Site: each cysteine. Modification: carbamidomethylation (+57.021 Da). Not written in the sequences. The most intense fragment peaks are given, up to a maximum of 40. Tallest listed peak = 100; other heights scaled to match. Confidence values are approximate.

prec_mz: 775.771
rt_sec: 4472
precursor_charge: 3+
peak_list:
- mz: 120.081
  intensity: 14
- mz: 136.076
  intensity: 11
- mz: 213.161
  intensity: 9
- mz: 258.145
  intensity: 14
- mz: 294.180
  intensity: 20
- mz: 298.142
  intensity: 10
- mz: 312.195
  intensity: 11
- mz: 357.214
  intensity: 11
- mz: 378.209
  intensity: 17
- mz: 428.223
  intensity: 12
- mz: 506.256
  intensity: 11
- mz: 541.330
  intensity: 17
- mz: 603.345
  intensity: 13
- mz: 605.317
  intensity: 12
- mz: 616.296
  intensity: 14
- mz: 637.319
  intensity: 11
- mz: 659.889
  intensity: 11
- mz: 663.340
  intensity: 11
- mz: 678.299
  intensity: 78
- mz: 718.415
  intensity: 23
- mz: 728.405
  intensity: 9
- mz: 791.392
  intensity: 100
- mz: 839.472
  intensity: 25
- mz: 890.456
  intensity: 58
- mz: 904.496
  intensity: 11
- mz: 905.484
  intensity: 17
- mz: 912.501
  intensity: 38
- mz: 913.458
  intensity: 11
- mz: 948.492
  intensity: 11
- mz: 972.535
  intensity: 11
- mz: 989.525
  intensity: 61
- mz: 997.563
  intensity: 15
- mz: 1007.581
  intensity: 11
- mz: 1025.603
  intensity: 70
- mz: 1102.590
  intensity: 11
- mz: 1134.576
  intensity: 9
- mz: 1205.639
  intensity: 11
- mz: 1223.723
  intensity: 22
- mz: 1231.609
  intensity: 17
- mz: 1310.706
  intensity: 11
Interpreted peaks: y5+ 506.26; y7+ 678.30; y8+ 791.39; y9+ 890.46; y10+ 989.53; y11+ 1102.59; b4+ 357.21; b7+ 728.41; b9+ 912.50; b10+ 1025.60; b12+ 1223.72; b10-H2O+ 1007.58; b12-H2O++ 603.35; b13-H2O++ 659.89; internal-IV 213.16
Assignment: SVGIQKDLALPTIVVIGDQSSGK
Chance of being right: 90%
Mods: none
Formula: C102H177N27O34
Calculated monoisotopic mass: 2324.2951 Da
Intensity explained: 59%
Cleavages seen: 10 of 22
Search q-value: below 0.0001
Observed mass: 2324.291 Da

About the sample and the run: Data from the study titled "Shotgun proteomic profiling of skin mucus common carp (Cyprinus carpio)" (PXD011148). Sample organism: Cyprinus carpio. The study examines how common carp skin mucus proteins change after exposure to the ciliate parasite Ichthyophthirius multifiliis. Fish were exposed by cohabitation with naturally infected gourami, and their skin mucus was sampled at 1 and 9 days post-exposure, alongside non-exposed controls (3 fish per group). Conditions of this sample: material: skin mucus; treatment: Ichthyophthirius multifiliis exposure by cohabitation; time: 1 day post-exposure; group: exposed 1 day. Enzymatic digestion was performed using trypsin. Acquisition instrument: TripleTOF 5600.